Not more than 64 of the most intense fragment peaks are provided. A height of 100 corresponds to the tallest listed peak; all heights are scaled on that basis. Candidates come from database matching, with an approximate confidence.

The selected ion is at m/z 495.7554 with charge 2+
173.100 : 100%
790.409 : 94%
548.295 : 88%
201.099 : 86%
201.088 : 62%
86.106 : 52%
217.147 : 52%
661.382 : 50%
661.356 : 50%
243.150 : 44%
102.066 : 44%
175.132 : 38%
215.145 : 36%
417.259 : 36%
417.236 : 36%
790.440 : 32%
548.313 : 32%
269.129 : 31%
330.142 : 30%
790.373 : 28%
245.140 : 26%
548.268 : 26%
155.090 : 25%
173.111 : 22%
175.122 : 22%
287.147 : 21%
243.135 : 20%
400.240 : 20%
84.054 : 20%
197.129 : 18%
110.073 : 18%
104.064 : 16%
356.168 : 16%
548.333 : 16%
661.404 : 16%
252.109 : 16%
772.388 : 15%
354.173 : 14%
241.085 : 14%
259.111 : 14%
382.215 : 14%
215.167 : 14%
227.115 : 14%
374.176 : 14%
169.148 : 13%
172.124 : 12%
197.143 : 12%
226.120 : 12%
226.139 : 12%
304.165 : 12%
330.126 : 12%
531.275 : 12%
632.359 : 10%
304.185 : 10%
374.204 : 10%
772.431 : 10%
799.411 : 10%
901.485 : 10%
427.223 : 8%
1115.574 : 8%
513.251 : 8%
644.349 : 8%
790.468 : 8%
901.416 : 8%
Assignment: AEEIMLER
ID confidence: 99%
PTMs: none | Calculated monoisotopic mass: 989.4852 Da | Precursor mass error: +11.2 ppm | Cleavages seen: 6 of 7 | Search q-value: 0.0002 | Taxon: Helicobacter pylori
Peak labels: 790.409 [y6], 548.295 [y4], 201.088 [b2], 661.382 [y5], 417.259 [y3], 175.122 [y1], 356.168 [int. EIM-18], 772.388 [y6-18], 374.176 [int. EIM], 304.165 [y2], 330.126 [b3], 531.275 [y4-17], 644.349 [y5-17]

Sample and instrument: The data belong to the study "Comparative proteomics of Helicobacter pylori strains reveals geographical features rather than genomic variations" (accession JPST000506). Experimental condition: organism: Helicobacter pylori. Protease for the digest: trypsin.